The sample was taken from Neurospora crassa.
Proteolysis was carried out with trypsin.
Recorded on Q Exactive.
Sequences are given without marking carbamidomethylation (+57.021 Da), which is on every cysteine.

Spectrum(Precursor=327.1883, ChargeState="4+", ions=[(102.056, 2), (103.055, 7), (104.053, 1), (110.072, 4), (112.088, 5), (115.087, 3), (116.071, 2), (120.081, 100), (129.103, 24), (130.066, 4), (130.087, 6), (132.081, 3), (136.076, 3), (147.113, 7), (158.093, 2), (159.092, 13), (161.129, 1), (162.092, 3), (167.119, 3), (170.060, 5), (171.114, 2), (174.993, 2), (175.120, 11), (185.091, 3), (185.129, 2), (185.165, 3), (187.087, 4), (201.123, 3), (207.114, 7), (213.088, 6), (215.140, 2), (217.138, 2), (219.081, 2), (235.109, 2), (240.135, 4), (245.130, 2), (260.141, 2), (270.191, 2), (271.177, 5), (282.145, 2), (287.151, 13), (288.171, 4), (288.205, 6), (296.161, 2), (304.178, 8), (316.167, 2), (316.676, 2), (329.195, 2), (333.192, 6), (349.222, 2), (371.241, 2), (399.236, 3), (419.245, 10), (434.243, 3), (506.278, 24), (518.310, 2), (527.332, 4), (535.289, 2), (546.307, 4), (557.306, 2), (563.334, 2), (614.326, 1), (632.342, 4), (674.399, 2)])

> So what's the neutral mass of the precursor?
First m/z − 1.00728, then × 4: 1304.724 Da.

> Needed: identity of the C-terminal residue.
Lysine, i.e. K.

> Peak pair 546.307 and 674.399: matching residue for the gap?
That is a gap of 128.092, so it matches lysine (K) (residue mass 128.095).

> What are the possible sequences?
FRLEKPTTWK
Match confidence: firm
Could also be: none found

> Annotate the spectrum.
- 102.056: immonium E
- 112.088: immonium R-17
- 120.081: immonium F
- 129.103: y1-18
- 130.087: y1-17
- 147.113: y1
- 159.092: immonium W
- 270.191: RL internal
- 287.151: b2-17
- 304.178: b2
- 316.167: y2-17
- 316.676: y5^2
- 329.195: b5-17^2
- 333.192: y2
- 399.236: RLE internal
- 434.243: y3
- 518.310: a4
- 527.332: RLEK internal
- 535.289: y4
- 546.307: b4
- 614.326: y5-18
- 632.342: y5
- 674.399: b5

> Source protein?
NAD binding Rossmann fold oxidoreductase (NCU08882, Q7S754), residues 160 to 169.

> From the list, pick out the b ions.
b2, b4 and b5.

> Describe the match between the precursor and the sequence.
Computed m/z 327.1883, giving 0.0 ppm error.

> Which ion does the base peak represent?
The identity of the m/z 120.081 peak is immonium F: the immonium ion of phenylalanine.